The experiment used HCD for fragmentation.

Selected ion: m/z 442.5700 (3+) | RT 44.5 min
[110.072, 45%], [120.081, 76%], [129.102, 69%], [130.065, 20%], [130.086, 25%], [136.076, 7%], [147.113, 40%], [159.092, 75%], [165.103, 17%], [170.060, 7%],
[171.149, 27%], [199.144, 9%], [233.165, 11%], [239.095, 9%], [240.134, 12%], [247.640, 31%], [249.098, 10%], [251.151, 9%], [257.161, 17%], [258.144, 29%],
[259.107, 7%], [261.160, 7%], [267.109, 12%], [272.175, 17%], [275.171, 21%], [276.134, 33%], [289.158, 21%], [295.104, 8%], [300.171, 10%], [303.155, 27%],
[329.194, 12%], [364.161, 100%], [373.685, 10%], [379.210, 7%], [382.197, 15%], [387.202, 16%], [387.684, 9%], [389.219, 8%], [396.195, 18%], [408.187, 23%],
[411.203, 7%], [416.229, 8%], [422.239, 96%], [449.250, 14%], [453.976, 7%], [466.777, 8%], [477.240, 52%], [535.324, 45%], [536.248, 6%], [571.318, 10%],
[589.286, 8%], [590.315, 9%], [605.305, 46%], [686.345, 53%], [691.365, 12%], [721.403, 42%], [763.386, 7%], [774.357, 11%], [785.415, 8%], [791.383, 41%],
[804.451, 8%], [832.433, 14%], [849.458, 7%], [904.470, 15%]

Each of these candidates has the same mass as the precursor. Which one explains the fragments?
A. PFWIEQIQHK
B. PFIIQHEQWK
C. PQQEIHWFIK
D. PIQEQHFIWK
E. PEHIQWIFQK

E = PEHIQWIFQK.

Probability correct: 99%
Peak identities: 364.161 (b3+); 422.239 (y3+); 120.081 (Imm-F); 159.092 (Imm-W); 129.102 (y1-H2O+); 477.240 (b4+); 605.305 (b5+); 535.324 (y4+); 110.072 (Imm-H); 721.403 (y5+); 791.383 (b6+); 147.113 (y1+); 276.134 (int FQ); 258.144 (y2-NH3+); 303.155 (b5++); 130.086 (y1-NH3+); 275.171 (y2+); 396.195 (b6++); 257.161 (y2-H2O+); 272.175 (int WI-CO); 904.470 (b7+); 832.433 (y6-NH3+); 449.250 (a4+); 267.109 (int EH); 774.357 (b6-NH3+); 233.165 (int IF-CO); 300.171 (int WI); 249.098 (int EH-H2O); 387.684 (b6-NH3++); 251.151 (int HI); 389.219 (int IFQ); 379.210 (int HIQ); 261.160 (int IF); 763.386 (a6+); 849.458 (y6+)